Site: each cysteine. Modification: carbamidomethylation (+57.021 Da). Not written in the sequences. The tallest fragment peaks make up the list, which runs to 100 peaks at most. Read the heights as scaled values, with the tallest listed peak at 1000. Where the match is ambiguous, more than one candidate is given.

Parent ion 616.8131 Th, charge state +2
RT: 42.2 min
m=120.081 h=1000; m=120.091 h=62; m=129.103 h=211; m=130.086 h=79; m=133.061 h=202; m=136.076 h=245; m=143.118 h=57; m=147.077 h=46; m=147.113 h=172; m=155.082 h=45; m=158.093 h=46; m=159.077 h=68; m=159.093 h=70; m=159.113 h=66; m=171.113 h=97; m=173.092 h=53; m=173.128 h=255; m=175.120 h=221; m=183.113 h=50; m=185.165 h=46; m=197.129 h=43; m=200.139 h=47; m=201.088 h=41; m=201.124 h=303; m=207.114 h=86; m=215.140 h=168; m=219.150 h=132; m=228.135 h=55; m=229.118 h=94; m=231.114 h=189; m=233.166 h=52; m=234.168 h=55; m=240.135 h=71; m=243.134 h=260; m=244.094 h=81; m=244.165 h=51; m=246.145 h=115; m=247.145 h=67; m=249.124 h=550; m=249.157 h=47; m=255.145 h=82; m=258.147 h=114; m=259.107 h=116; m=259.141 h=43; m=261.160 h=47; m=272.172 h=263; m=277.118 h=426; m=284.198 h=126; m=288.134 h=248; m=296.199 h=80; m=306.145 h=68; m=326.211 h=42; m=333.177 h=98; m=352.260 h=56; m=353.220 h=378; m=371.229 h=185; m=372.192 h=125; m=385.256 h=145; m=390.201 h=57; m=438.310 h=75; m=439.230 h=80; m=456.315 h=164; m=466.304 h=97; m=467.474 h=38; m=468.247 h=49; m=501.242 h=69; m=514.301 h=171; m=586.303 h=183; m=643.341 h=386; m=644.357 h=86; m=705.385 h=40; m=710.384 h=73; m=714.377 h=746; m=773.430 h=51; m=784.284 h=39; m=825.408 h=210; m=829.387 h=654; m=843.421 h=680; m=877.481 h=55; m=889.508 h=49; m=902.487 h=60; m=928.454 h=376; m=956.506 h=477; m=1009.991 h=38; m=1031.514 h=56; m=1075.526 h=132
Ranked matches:
1. EFLEAEELPR (very high)
PTMs: none | Elemental formula: C55H85N13O19 | Theoretical neutral mass: 1231.6085 Da | Matched intensity: 47%
Interpreted peaks:
- immonium F, 120.081
- y1-NH3, 158.093
- int EA-CO, 173.092
- y1, 175.120
- int EA, 201.088
- int LE-CO, 215.140
- int FL-CO, 233.166
- int LE, 243.134
- a2, 249.124
- y2-NH3, 255.145
- b2-H2O, 259.107
- int FL, 261.160
- y2, 272.172
- b2, 277.118
- b3-H2O, 372.192
- y3, 385.256
- b3, 390.201
- y4, 514.301
- y5, 643.341
- y6, 714.377
- y7-H2O, 825.408
- y7, 843.421
- y8, 956.506

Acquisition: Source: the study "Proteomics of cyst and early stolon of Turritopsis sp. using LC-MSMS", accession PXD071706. Cysts and early stolons lysed, reduced/alkylated, proteolytically digested and cleaned up; label-free LC-MS/MS on an Orbitrap instrument; data processed in Proteome Discoverer. The enzyme used for digestion was trypsin. Instrument: LTQ Orbitrap, HCD.